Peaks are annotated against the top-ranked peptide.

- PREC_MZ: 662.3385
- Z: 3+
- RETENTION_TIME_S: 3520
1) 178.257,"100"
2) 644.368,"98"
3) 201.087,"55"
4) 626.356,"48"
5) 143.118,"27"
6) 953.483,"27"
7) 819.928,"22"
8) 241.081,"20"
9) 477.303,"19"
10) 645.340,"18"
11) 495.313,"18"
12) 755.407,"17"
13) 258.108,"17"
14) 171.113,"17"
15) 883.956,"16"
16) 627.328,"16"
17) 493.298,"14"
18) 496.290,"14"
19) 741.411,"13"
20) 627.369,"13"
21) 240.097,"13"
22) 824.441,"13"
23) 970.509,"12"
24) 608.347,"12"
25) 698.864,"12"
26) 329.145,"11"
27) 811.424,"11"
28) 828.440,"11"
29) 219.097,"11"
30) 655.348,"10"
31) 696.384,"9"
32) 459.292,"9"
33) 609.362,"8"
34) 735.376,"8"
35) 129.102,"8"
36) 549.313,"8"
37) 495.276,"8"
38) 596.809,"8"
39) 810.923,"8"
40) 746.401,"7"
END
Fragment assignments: 219.097 is y2; 171.113 is b2; 549.313 is b5; 696.384 is b6; 824.441 is b7; 953.483 is b8; 655.348 is b11++; 698.864 is b12++; 755.407 is b13++; 819.928 is b14++; 883.956 is b15++; 201.087 is y2-H2O; 329.145 is y3-H2O; 746.401 is b13-H2O++; 810.923 is b14-H2O++; 143.118 is a2; 811.424 is b14-H2O++ iso1
Top hit: AVIQHFQEKVESLEQEA
Probability correct: 99%
Molecular formula: C87H137N23O30 | Mass error: +1.8 ppm | Matched intensity: 36% | Cleavages seen: 10 of 16 | Organism: Homo sapiens | Measured neutral mass: 1983.994 Da | Order taken from the database: A1-V2, I3-H5, K9-E11, E16-A17

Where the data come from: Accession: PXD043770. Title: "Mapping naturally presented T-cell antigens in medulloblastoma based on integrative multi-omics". The sample was sourced from Homo sapiens. Experimental condition: material: brain tumor tissue; clinical group: medulloblastoma; extract: HLA class II immunoprecipitation (Tü39 and L243). Sample preparation did not include digestion with a protease. Peptides were fragmented with HCD and the spectra were recorded on Orbitrap Fusion Lumos.